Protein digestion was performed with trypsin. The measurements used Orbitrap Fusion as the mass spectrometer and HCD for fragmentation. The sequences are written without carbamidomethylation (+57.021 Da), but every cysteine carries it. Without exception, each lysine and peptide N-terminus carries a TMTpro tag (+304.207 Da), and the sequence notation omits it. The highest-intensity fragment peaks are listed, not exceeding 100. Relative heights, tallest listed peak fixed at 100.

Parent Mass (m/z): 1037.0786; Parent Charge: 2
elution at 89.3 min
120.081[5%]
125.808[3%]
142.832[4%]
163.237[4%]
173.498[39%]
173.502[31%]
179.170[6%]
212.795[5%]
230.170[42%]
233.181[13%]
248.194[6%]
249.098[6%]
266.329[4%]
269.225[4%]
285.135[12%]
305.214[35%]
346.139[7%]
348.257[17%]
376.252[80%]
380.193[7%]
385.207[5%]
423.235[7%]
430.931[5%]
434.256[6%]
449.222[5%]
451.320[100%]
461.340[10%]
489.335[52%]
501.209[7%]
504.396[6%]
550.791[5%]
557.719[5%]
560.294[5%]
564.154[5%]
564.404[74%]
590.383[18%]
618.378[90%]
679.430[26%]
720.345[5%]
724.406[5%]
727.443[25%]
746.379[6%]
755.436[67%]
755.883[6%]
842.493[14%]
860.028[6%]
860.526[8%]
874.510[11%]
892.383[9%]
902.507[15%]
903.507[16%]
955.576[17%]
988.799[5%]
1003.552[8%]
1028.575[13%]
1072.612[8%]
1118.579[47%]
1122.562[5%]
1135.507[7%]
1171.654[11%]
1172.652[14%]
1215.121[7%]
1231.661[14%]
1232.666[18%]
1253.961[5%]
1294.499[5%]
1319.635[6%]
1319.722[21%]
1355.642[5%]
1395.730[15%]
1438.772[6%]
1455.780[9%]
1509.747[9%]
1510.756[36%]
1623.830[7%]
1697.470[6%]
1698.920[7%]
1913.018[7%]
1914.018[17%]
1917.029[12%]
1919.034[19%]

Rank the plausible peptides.
ALEHFTDLYDIK (confidence 99%)

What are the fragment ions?
120.081 [imm(F)] | 285.135 [int(HF)] | 305.214 [intact tag] | 348.257 [a1] | 376.252 [b1] | 380.193 [int(LEH)] | 451.320 [y1] | 461.340 [a2] | 489.335 [b2] | 501.209 [int(HFTD)] | 550.791 [b7-H2O++] | 564.404 [y2] | 590.383 [a3] | 618.378 [b3] | 679.430 [y3] | 727.443 [a4] | 746.379 [b10-H2O++] | 755.436 [b4] | 842.493 [y4] | 874.510 [a5] | 902.507 [b5] | 903.507 [b5 isotope] | 955.576 [y5] | 1003.552 [b6] | 1028.575 [p-NH3++] | 1118.579 [b7] | 1171.654 [y7] | 1172.652 [y7 isotope] | 1231.661 [b8] | 1232.666 [b8 isotope] | 1455.780 [y9] | 1509.747 [b10]

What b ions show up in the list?
b1, b2, b3, b4, b5, b6, b7, b8 and b10.

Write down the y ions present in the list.
y1, y2, y3, y4, y5, y7 and y9.

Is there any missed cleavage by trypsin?
Missed cleavages: none.

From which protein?
Clathrin heavy chain 1 (Cltc, P11442), residues 626 to 637.